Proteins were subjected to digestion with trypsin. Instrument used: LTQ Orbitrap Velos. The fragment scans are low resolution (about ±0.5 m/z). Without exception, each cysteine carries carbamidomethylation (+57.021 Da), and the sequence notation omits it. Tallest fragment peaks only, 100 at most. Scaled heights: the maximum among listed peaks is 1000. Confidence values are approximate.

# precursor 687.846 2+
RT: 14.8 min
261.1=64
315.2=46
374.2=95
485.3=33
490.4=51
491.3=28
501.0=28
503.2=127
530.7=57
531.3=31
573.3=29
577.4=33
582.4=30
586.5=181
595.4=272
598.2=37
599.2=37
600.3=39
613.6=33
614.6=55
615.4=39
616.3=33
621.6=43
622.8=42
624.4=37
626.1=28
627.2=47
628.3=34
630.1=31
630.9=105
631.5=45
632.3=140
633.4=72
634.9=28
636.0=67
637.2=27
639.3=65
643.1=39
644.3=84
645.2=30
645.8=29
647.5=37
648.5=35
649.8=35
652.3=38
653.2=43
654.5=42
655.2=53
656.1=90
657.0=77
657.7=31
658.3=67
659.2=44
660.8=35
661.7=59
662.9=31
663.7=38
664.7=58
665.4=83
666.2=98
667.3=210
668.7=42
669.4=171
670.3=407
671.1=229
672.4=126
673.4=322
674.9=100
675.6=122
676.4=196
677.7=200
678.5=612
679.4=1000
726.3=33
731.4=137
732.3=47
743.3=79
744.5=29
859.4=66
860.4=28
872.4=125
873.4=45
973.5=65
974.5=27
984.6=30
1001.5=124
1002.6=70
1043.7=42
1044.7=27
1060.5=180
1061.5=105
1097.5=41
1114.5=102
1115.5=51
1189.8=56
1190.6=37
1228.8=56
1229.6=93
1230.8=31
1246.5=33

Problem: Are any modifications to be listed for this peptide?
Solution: Modifications to report: none.

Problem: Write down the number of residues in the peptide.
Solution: It has 12 residues.

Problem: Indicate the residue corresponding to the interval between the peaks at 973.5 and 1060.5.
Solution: A difference of 87.0 is observed; it matches serine (S), residue mass 87.0.

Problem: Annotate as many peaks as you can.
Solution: 261.1 is y_2, 315.2 is b_3, 374.2 is y_3 or a_4, 485.3 is y_4-H2O, 503.2 is y_4, 586.5 is y_10-H2O^2, 595.4 is y_10^2, 627.2 is b_6-NH3, 630.9 is y_11^2, 632.3 is y_5, 633.4 is y_5 13C, 644.3 is b_6, 645.2 is b_6 13C, 678.5 is precursor-H2O^2, 726.3 is b_7-NH3, 731.4 is y_6, 732.3 is y_6 13C, 743.3 is b_7, 744.5 is b_7 13C, 859.4 is y_7, 860.4 is y_7 13C, 872.4 is b_8, 873.4 is b_8 13C, 973.5 is y_8, 974.5 is y_8 13C, 1001.5 is b_9, 1002.6 is b_9 13C, 1060.5 is y_9, 1061.5 is y_9 13C, 1097.5 is b_10-NH3, 1114.5 is b_10, 1115.5 is b_10 13C

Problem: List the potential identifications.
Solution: NAESNKVEELNK (99%)